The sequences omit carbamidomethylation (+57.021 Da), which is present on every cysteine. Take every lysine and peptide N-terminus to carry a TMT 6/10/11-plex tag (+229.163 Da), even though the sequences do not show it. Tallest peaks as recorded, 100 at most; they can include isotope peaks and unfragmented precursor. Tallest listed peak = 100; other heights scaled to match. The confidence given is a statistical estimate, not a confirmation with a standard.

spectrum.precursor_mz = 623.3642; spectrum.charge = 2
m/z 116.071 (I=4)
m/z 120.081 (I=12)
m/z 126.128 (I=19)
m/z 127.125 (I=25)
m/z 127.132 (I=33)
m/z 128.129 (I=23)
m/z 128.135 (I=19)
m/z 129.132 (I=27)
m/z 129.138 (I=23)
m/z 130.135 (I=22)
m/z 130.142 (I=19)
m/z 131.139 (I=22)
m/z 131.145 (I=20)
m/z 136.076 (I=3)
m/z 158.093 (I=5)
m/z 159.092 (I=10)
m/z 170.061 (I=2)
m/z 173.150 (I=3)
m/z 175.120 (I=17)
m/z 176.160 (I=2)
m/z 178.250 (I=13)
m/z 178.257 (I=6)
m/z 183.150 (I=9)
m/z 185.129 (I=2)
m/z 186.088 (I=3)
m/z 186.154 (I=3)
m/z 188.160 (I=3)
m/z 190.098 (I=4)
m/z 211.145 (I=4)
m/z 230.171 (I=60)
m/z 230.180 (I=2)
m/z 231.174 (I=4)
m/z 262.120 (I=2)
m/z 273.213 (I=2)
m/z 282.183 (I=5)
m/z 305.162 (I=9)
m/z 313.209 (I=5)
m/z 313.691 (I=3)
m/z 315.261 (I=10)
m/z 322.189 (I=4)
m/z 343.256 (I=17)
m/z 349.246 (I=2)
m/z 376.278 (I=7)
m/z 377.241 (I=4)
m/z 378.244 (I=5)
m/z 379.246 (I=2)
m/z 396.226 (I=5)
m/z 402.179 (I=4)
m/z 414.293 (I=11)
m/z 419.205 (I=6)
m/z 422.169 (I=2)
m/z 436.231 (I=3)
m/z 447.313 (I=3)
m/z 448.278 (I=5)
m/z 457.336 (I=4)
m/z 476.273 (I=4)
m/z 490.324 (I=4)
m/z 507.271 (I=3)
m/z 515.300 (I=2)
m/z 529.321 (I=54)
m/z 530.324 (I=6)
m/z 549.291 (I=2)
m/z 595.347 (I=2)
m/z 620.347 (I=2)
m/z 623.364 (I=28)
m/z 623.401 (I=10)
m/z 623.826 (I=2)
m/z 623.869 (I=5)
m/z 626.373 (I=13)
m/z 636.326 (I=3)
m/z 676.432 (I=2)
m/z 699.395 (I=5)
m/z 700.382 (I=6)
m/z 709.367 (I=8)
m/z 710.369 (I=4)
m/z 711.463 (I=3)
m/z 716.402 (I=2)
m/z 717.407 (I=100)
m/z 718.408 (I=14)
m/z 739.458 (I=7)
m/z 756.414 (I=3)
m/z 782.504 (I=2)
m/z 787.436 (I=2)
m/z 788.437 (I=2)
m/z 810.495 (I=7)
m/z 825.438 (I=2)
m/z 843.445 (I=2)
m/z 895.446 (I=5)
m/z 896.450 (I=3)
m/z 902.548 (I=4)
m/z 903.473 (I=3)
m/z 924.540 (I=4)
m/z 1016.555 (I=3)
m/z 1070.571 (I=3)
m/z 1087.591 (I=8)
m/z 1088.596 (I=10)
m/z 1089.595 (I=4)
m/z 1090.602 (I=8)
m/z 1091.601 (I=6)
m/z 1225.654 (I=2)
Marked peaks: imm. F at 120.081, reporter ion at 126.128, reporter ion at 127.125, reporter ion at 127.132, reporter ion at 128.129, reporter ion at 128.135, reporter ion at 129.132, reporter ion at 129.138, reporter ion at 130.135, reporter ion at 130.142, reporter ion at 131.139, reporter ion at 131.145, y1-NH3+ at 158.093, y1+ at 175.120, int. PL-CO at 183.150, int. LA at 185.129, int. AN at 186.088, int. PL at 211.145, intact tag at 230.171, intact tag isotope at 231.174, int. NF at 262.120, int. PLA at 282.183, y2-NH3+ at 305.162, a1+ at 315.261, y2+ at 322.189, b1+ at 343.256, int. PLAN at 396.226, b2+ at 414.293, y3-NH3+ at 419.205, y3+ at 436.231, y4+ at 507.271, b3+ at 529.321, b3+ isotope at 530.324, precursor++ at 623.364, precursor++ isotope at 623.869, b4+ at 626.373, y6-NH3+ at 700.382, a5+ at 711.463, y6+ at 717.407, y6+ isotope at 718.408, b5+ at 739.458, a6+ at 782.504, b6+ at 810.495, y8+ at 903.473, b7+ at 924.540
Candidates:
1) LADPLANFR | 99%
Molecular formula: C54[13C]4H93N14[15N]O15; Error: +4.7 ppm; Explained intensity: 76%; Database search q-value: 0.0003; Species: Desulfitobacterium hafniense; Measured neutral mass: 1244.714 Da; Peptide ends: one end was not made by the enzyme; Order taken from the database: none

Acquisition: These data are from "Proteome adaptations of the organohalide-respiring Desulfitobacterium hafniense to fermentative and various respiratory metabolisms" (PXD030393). The sample material stems from Desulfitobacterium hafniense DCB-2. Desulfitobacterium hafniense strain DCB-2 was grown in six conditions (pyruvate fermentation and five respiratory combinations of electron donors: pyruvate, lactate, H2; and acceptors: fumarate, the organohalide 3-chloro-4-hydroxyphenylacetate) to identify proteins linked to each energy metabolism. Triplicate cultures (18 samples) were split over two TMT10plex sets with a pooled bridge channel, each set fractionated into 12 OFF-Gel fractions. The sample: strain: DCB-2; material: cells; extract: OFF-Gel peptide fraction; fraction: 06. Digestion was done with trypsin. Instrument: Orbitrap Fusion Lumos; fragmentation: HCD.